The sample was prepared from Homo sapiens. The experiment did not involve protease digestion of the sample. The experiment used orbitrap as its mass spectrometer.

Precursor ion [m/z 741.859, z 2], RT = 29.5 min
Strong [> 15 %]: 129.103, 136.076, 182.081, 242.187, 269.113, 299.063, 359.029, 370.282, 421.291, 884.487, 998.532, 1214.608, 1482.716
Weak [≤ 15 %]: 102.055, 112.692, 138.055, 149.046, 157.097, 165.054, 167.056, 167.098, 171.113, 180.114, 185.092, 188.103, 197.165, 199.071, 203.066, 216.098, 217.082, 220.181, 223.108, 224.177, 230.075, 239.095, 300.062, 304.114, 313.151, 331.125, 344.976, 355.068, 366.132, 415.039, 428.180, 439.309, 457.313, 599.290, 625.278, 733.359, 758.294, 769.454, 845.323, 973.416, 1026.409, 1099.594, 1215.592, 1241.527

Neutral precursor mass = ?
Result 1481.703 Da; calc: (m/z − 1.00728) × 2.

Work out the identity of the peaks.
182.081 -> y_1 +Y, 269.113 -> y_2 +S, 1026.409 -> y_9, 1241.527 -> y_11 +KS, 242.187 -> b_2 +KL, 370.282 -> b_3 +K, 457.313 -> b_4 +S, 769.454 -> b_7 +PSQ, 884.487 -> b_8 +D, 998.532 -> b_9 +N, 1099.594 -> b_10 +T, 1214.608 -> b_11 +D, 366.132 -> y_3-H2O, 224.177 -> b_2-H2O, 439.309 -> b_4-H2O, 599.290 -> b_11-NH3^2+, 733.359 -> parent-NH3^2+, 1482.716 -> parent, 157.097 -> int. SP-CO, 185.092 -> int. SP, 188.103 -> int. SQ-CO, 199.071 -> int. TD-H2O, 203.066 -> int. DS, 216.098 -> int. SQ, 217.082 -> int. TD, 304.114 -> int. TDS, 313.151 -> int. PSQ, 331.125 -> int. SQD, 428.180 -> int. PSQD, 136.076 -> Imm-Y

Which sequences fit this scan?
KLKSPSQDNTDSY (secure)

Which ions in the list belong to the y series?
y1, y2, y9 and y11.

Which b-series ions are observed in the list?
b2, b3, b4, b7, b8, b9, b10 and b11.

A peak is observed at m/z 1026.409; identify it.
The m/z 1026.409 peak is y_9, meaning the last 9 residues (PSQDNTDSY), charge 1+.